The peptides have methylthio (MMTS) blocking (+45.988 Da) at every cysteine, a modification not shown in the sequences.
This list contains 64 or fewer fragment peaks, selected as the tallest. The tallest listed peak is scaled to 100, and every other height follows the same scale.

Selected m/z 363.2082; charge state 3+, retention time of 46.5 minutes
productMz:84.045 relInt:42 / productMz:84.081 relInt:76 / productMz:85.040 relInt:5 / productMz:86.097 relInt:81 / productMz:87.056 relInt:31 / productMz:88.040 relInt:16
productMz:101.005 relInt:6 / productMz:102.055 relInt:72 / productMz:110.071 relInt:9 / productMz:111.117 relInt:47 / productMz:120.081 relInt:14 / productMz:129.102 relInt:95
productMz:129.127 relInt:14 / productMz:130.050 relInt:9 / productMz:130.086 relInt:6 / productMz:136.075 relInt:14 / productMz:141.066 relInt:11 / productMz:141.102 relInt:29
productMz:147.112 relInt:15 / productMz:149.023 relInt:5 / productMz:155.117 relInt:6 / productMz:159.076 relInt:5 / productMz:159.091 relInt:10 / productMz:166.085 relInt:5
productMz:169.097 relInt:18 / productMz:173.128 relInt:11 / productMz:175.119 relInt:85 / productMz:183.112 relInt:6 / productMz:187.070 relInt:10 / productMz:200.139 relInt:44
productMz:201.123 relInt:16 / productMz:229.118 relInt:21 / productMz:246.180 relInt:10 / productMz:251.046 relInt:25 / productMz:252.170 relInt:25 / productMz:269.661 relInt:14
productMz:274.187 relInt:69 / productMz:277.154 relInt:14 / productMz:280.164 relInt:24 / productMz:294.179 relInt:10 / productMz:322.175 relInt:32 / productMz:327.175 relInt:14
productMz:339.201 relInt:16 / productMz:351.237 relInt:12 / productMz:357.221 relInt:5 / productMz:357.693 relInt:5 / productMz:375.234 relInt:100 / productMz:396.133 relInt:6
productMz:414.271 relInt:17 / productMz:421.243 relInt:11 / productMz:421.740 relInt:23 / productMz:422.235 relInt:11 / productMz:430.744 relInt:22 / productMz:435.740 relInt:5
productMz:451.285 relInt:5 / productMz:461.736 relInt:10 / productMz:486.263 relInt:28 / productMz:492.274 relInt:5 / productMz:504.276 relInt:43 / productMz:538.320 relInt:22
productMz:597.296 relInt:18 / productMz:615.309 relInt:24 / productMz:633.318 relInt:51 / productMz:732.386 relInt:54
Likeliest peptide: NIKVEETVR
How sure: 0.99
Calculated monoisotopic mass: 1086.6033 Da
Precursor error: -0.5 ppm
Intensity explained: 60%
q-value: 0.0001
Protein match: Coatomer subunit alpha (COP1, P53622)
Measured neutral mass: 1086.603 Da
Stretches of unproven order: N1-I2
Fragment annotation: 175.119 y1 +R, 274.187 y2 +V, 375.234 y3 +T, 504.276 y4 +E, 633.318 y5 +E, 732.386 y6 +V, 430.744 y7++ +K, 357.221 y3-H2O, 486.263 y4-H2O, 615.309 y5-H2O, 357.693 y6-H2O++, 421.740 y7-H2O++, 422.235 y7-NH3++, 339.201 b3-NH3, 87.056 a1, 200.139 a2, 173.128 int. TV-CO, 183.112 int. TV-H2O, 201.123 int. TV, 229.118 int. VE, 84.045 immonium E-H2O, 84.081 immonium K-NH3, 86.097 immonium L/I, 102.055 immonium E

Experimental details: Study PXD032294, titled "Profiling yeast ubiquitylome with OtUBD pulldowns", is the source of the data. The sample was sourced from Saccharomyces cerevisiae. Conditions of this sample: material: whole cell lysate, affinity pulldown eluate; medium: YPD; time: mid-exponential phase. The protein sample was treated with trypsin for digestion. The experiment used Q Exactive as its mass spectrometer.